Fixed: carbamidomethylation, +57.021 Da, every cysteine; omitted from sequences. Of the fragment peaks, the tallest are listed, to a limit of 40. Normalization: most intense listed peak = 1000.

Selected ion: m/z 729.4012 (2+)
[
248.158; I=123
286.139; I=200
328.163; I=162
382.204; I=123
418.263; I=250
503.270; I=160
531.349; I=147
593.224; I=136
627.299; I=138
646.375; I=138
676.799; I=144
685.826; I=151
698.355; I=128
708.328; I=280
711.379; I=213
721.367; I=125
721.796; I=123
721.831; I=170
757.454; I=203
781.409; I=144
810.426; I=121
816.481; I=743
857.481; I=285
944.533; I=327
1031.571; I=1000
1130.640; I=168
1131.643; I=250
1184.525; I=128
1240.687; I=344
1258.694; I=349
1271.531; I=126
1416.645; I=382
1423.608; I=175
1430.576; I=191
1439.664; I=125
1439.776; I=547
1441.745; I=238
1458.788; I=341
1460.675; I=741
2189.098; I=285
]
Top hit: AQQVSQGLDILTGK
Estimated confidence: 0.99
Other contenders: none
Modifications: none
Calculated monoisotopic mass: 1456.7886 Da
Explained intensity: 38%
Bonds covered: 8 of 13
Residues the ladder does not order: A1-Q2, G7-L8, L11-K14
Peak identities: 286.139 -> int. GLD, 328.163 -> b3+, 418.263 -> y4+, 531.349 -> y5+, 646.375 -> y6+, 816.481 -> y8+, 944.533 -> y9+, 1031.571 -> y10+, 1130.640 -> y11+, 1240.687 -> y12-H2O+, 1258.694 -> y12+

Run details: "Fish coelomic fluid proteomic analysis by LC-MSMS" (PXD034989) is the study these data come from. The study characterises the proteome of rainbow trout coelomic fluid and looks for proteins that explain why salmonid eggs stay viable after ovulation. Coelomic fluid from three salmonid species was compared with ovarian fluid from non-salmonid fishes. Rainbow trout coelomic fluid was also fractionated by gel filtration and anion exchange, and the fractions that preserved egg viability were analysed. The proteins were cleaved with trypsin. Data acquired on timsTOF Pro.